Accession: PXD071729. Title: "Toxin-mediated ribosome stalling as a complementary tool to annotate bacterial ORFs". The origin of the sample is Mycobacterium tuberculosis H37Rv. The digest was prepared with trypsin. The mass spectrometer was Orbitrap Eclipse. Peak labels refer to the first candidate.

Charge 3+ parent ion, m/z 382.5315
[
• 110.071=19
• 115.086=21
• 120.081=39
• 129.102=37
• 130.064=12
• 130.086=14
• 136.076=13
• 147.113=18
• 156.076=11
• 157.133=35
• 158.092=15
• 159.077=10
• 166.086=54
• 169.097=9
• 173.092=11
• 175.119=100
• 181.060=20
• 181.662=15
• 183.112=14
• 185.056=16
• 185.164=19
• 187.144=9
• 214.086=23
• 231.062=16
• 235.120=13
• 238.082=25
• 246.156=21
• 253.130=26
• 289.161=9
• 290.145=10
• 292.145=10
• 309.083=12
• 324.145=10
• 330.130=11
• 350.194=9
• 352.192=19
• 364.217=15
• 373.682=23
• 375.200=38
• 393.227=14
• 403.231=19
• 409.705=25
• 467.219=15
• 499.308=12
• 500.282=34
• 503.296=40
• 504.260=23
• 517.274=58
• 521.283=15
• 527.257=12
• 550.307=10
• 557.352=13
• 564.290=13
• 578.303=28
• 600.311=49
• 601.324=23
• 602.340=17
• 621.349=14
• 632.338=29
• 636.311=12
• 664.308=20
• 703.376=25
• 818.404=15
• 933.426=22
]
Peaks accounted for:
- y1-17, 158.092
- y1, 175.119
- a2, 185.164
- internal VDD, 330.130
- y6^2, 352.192
- y3, 375.200
- y7^2, 409.705
- y8^2, 467.219
- y4, 503.296
- y5, 632.338
- y6, 703.376
- y7, 818.404
- y8, 933.426
Best hit: IVDDAEKAER
How sure: almost certain
Error: +0.2 ppm | Bond coverage: 7 of 9 | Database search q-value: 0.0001 | Observed mass: 1144.573 Da | Residues the ladder does not order: I1-V2, A8-E9